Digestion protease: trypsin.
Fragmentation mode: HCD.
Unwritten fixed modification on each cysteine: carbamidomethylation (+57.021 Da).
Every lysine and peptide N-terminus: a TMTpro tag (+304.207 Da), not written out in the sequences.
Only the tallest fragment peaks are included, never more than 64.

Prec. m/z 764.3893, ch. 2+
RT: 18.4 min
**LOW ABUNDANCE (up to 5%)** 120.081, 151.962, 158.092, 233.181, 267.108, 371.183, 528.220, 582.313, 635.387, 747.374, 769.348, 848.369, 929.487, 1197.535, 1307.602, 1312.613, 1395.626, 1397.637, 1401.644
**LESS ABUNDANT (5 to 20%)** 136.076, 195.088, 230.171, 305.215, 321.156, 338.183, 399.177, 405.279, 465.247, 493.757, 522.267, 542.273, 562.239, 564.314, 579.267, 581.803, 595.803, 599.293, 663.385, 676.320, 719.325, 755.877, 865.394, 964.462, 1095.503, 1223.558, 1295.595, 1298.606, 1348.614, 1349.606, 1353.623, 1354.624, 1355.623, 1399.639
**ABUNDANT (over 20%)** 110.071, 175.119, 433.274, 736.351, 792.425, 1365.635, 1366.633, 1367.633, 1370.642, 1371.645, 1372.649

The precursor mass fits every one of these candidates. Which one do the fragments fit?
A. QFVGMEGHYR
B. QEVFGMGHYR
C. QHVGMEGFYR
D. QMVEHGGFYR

QMVEHGGFYR, candidate D.

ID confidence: 99%
Labelled peaks:
- 736.351: y6
- 175.119: y1
- 792.425: b4
- 433.274: b1
- 110.071: immonium H
- 1095.503: y9
- 599.293: y5
- 719.325: y6-NH3
- 564.314: b2
- 522.267: b7++
- 663.385: b3
- 865.394: y7
- 964.462: y8
- 136.076: immonium Y
- 542.273: y4
- 493.757: b6++
- 405.279: a1
- 305.215: cleaved tag
- 465.247: b5++
- 595.803: b8++
- 755.877: precursor-NH3++
- 399.177: internal HGGF
- 338.183: y2
- 321.156: y2-NH3
- 158.092: y1-NH3
- 929.487: b5
- 635.387: a3
- 848.369: y7-NH3
- 120.081: immonium F